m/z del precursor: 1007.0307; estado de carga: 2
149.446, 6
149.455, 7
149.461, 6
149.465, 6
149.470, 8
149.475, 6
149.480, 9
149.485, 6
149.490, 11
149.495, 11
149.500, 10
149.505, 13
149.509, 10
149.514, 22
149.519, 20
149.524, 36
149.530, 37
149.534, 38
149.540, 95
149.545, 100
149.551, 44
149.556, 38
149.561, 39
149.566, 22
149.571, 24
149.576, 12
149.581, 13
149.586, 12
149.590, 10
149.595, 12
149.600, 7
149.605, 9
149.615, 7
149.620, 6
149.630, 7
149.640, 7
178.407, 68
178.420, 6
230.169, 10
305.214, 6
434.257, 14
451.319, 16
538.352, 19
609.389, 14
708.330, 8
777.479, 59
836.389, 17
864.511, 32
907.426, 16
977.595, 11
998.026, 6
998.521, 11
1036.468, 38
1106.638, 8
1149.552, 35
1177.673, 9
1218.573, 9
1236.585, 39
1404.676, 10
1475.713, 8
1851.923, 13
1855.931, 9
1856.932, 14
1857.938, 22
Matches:
1) (+304.21)-ENC(+57.02)QAELSPAASK(+304.21), probability 99%
Molecular formula: C72[13C]14H143N19[15N]4O29S; Monoisotopic mass: 2012.0494 Da; Explained intensity: 31%; Bonds covered: 10 of 12; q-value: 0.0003; Precursor neutral mass: 2012.047 Da; Order taken from the database: N2-C3, P9-A10
Interpreted peaks: y5 = 777.48 | b8 = 1236.59 | b6 = 1036.47 | b7 = 1149.55 | y6 = 864.51 | y2 = 538.35 | b4 = 836.39 | b5 = 907.43 | y1 = 451.32 | b1 = 434.26 | y3 = 609.39 | y7 = 977.60 | precursor-NH3 2+ = 998.52 | b10 = 1404.68 | b8-H2O = 1218.57 | y9 = 1177.67 | y8 = 1106.64 | b3 = 708.33 | b11 = 1475.71 | precursor-H2O 2+ = 998.03 | intact tag = 305.21

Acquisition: Species: Homo sapiens. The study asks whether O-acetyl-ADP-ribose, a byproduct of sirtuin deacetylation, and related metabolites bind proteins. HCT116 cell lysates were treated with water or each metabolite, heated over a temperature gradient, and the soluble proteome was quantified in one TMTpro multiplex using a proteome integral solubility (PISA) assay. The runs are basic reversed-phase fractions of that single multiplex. Sample conditions: strain: HCT116; material: cell lysate; extract: soluble fraction after 48-58 °C heat gradient; multiplexed treatments: water control, O-acetyl-ADP-ribose, ADP-ribose, nicotinamide, NAD, AMP (1 mM each). Cleavage enzyme: trypsin. For these measurements the instrument was Orbitrap Fusion Lumos and fragmentation was done by HCD.